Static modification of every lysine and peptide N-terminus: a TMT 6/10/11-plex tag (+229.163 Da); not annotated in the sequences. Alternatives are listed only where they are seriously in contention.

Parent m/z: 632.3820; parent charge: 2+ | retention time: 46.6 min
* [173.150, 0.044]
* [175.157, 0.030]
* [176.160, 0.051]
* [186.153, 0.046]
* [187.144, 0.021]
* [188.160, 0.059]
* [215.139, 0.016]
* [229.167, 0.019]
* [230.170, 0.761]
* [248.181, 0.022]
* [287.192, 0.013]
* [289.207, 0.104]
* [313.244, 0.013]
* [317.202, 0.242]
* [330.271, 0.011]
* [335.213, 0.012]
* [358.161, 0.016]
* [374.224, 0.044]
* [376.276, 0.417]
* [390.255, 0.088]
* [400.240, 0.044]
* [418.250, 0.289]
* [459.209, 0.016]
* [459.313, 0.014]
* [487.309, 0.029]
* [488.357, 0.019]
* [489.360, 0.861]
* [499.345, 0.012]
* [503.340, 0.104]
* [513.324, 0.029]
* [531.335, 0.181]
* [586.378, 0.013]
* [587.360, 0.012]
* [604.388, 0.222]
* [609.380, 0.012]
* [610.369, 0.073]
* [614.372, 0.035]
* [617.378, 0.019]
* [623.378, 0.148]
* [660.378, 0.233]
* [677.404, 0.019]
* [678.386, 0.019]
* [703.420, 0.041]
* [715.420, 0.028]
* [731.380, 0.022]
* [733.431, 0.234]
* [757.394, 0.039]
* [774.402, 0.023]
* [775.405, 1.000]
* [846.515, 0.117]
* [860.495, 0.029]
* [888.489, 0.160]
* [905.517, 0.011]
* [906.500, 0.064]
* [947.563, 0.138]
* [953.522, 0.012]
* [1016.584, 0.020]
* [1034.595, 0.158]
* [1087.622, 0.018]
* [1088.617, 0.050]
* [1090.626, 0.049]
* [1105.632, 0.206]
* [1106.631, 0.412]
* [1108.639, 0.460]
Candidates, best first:
* STIEDIK (0.50)
* STLEDIK (0.50)
Precursor neutral mass: 1262.749 Da
Labelled peaks for the first candidate:
m/z 187.144: TI-CO internal
m/z 215.139: TI internal
m/z 230.170: cleaved tag
m/z 289.207: a1
m/z 317.202: b1
m/z 358.161: IED internal
m/z 376.276: y1
m/z 390.255: a2
m/z 400.240: b2-H2O
m/z 418.250: b2
m/z 459.209: TIED internal
m/z 489.360: y2
m/z 503.340: a3
m/z 513.324: b3-H2O
m/z 531.335: b3
m/z 586.378: y3-H2O
m/z 587.360: y3-NH3
m/z 604.388: y3
m/z 623.378: prec-H2O++
m/z 660.378: b4
m/z 715.420: y4-H2O
m/z 733.431: y4
m/z 757.394: b5-H2O
m/z 775.405: b5
m/z 846.515: y5
m/z 860.495: a6
m/z 888.489: b6
m/z 947.563: y6

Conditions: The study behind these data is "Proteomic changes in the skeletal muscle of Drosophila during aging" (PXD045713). Sample origin: Drosophila melanogaster. The sample: run type: fraction series; strain: w1118; material: thorax (skeletal muscle), male; mixed conditions: age 1 week and 8 weeks; fraction: 12. Peptides were generated by digestion with trypsin. Mass spectrometer: Orbitrap Fusion. Fragmentation method: HCD.